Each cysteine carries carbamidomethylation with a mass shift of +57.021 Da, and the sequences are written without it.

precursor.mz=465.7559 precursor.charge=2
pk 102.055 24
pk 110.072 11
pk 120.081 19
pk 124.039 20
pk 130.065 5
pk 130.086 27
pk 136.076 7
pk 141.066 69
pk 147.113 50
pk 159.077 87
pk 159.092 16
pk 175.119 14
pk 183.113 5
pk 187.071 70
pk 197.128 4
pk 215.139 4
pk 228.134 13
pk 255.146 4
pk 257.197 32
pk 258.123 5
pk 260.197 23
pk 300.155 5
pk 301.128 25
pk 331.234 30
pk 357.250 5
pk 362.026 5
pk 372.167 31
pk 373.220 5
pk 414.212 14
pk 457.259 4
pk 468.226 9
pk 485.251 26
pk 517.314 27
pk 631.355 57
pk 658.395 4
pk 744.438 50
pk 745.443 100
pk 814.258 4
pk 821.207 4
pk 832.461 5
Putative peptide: GELNWAIK [confident]
Modifications: none | Elemental formula: C43H67N11O12 | Error: +0.2 ppm | Intensity explained: 63% | Bond coverage: 6 of 7 | Source protein: AT15718p (Pykl5, Q8MR79) | Neutral mass: 929.497 Da
Ion assignments: imm E = 102.055, y1-NH3+ = 130.086, y1+ = 147.113, a2+ = 159.077, imm W = 159.092, b2+ = 187.071, LN internal = 228.134, WA internal = 258.123, y2+ = 260.197, b3+ = 300.155, NW internal = 301.128, y3+ = 331.234, NWA internal = 372.167, LNW internal = 414.212, LNWA internal = 485.251, y4+ = 517.314, y5+ = 631.355, y6+ = 744.438

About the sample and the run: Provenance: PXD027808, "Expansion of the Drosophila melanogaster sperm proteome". Material from Drosophila melanogaster was analysed. Conditions of this sample: strain: w1118; material: sperm from seminal vesicles; time: 7 days old; medium: cornmeal medium. Digestion of the proteins employed trypsin. Data were collected on Q Exactive.